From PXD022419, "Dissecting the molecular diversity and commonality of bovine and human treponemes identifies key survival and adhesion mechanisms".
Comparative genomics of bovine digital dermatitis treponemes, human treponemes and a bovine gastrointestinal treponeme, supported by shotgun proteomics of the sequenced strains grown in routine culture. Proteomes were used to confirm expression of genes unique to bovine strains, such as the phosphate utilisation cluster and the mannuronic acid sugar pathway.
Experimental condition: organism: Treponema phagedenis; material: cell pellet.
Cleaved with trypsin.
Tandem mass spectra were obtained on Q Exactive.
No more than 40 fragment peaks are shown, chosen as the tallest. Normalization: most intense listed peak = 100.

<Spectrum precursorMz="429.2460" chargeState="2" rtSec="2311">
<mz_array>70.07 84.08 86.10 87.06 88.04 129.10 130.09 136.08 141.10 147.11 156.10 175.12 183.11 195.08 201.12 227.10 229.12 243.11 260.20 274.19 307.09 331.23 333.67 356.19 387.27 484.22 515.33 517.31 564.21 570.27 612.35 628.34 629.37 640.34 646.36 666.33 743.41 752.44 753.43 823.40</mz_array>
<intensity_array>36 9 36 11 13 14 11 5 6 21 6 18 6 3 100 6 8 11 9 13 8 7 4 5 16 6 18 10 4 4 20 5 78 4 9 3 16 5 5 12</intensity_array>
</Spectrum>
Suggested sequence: DINQLVR 99%
Modifications: none
Elemental formula: C36H64N12O12
Error: +0.9 ppm
Backbone bonds with an ion: 5 of 6
Peak annotations:
86.10 → imm L/I
87.06 → imm N
88.04 → a1
175.12 → y1
201.12 → a2
229.12 → b2
243.11 → int NQ
274.19 → y2
356.19 → int INQ
387.27 → y3
515.33 → y4
612.35 → y5-NH3
629.37 → y5
Further peaks fit a co-eluting peptide: NPEWALK, 2+, precursor 429.23. Ions: y1 147.11, y2 260.20, y3 331.23, y4 517.31, y5 646.36, y6 743.41